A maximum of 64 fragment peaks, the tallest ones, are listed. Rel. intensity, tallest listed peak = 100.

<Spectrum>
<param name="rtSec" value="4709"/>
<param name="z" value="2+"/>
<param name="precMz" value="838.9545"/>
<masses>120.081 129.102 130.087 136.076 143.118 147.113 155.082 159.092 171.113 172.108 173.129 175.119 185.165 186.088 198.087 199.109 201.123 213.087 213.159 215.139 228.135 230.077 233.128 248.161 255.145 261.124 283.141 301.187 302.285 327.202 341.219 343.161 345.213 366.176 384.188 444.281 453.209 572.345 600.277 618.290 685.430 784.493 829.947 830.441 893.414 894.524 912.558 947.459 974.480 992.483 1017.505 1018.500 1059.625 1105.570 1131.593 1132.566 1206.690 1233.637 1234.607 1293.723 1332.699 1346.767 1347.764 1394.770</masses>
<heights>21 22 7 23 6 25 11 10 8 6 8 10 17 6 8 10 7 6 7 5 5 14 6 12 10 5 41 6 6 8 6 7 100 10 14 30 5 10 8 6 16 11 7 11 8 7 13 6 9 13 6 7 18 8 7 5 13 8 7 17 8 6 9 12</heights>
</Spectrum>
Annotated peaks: 120.081 -> immonium F, 129.102 -> y(1)-H2O, 130.087 -> y(1)-NH3, 147.113 -> y(1), 155.082 -> b(2), 171.113 -> int PT-CO, 185.165 -> int VL-CO, 186.088 -> int GQ, 199.109 -> int PT, 213.159 -> int VL, 228.135 -> int QV, 248.161 -> y(2), 255.145 -> a(3), 283.141 -> b(3), 327.202 -> y(3)-H2O, 341.219 -> int QVL, 345.213 -> y(3), 366.176 -> b(4)-H2O, 384.188 -> b(4), 444.281 -> y(4), 453.209 -> b(5)-H2O, 572.345 -> y(5), 600.277 -> b(6)-H2O, 618.290 -> b(6), 685.430 -> y(6), 784.493 -> y(7), 829.947 -> precursor-H2O^2, 830.441 -> precursor-NH3^2, 893.414 -> b(8), 912.558 -> y(8), 974.480 -> b(9)-H2O, 992.483 -> b(9), 1059.625 -> y(9), 1105.570 -> b(10), 1206.690 -> y(10), 1233.637 -> b(11), 1293.723 -> y(11), 1332.699 -> b(12), 1394.770 -> y(12)
Interpretation: PGQTSFFQVLQVPTK
Confidence in the match: very strong, 99%
PTMs: none; Theoretical neutral mass: 1675.8934 Da; Error: +0.6 ppm; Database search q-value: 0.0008; Precursor neutral mass: 1675.894 Da; Order not shown by the fragments: P1-G2

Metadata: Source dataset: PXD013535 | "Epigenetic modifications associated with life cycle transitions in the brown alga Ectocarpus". The material is from Ectocarpus siliculosus. Experimental condition: strain: Ec32; material: histones from isolated nuclei; extract: acid-extracted histones, SDS-PAGE gel band, protease digest. Cleavage enzyme: trypsin. Measured on Q Exactive HF-X (HCD).